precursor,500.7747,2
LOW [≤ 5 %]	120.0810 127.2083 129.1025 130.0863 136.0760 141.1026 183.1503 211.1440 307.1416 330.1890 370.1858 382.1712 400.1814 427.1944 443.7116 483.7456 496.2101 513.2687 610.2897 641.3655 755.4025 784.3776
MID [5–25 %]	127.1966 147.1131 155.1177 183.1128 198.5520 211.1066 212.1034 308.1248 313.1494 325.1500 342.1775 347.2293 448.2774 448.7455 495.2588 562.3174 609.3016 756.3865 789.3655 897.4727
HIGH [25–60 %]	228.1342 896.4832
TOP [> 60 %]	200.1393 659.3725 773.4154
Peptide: NLNPNTSIK (0.99)
Modifications: none | Formula: C42H73N13O15 | Matched intensity: 72% | Precursor neutral mass: 999.535 Da | Stretches of unproven order: N1-L2, S7-I8
Marked peaks:
- 129.10: y1-H2O
- 130.09: y1-NH3
- 147.11: y1
- 200.14: a2
- 211.11: b2-NH3
- 212.10: internal NP
- 228.13: b2
- 313.15: internal PNT
- 325.15: b3-NH3
- 330.19: y6 2+
- 342.18: b3
- 347.23: y3
- 400.18: internal PNTS
- 427.19: internal NPNT
- 448.28: y4
- 513.27: internal PNTSI
- 562.32: y5
- 641.37: y6-H2O
- 659.37: y6
- 755.40: y7-H2O
- 756.39: y7-NH3
- 773.42: y7

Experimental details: Digestion: trypsin. Fragmentation method: HCD.